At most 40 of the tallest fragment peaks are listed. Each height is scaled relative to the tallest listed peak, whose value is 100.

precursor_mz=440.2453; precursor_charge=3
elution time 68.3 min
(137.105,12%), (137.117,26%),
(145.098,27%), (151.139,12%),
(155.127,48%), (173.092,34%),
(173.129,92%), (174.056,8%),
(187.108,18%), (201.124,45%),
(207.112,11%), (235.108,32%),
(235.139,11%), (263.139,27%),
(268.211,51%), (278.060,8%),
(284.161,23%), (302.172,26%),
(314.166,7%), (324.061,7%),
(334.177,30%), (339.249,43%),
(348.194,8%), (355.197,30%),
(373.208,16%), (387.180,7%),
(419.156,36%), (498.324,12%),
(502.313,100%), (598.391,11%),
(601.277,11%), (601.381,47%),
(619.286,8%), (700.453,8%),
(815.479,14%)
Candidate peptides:
* TVTAMDVVYALK[+8.0142] (confident, 99%)
Precursor error: +3.6 ppm; Explained intensity: 82%; Cleavages seen: 10 of 11; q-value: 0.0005; From protein: Histone H4 (H4C1, P62805); Protein's organism: Homo sapiens; Neutral mass: 1317.714 Da; Residues the ladder does not order: T1-V2
Ion assignments: 502.313: y4; 173.129: a2; 268.211: y2; 155.127: y1; 601.381: y5; 201.124: b2; 339.249: y3; 173.092: TA internal; 235.108: YA internal; 355.197: b4-H2O; 334.177: VYA internal; 263.139: VY internal; 145.098: TA-CO internal; 302.172: b3; 137.117: y1-H2O; 284.161: b3-H2O; 373.208: b4; 815.479: y7; 207.112: YA-CO internal; 700.453: y6; 348.194: YAL internal

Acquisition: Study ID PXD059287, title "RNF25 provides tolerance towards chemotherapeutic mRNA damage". Source organism: Homo sapiens. The study asks how cells tolerate RNA damage caused by the chemotherapeutic nucleoside analogue azacytidine, and identifies RNF25 as a resistance factor and GCN1/GCN2 as mediators of the integrated stress response. Triple-SILAC-labelled HAP1 cells of different genotypes (control AAVS, RNF25, GCN1 or GCN2 knockout) were treated with cytidine or azacytidine for 4 hours. Labels were pooled, and ubiquitylome (diGly) and phosphoproteome enrichments were analysed. Sample details: strain: HAP1; material: cells; dose: 5 µM; time: 4 hours; extract: diGly (ubiquitin remnant) peptide enrichment. enzyme=trypsin. Instrument used: Q Exactive Plus. Fragmentation used: HCD.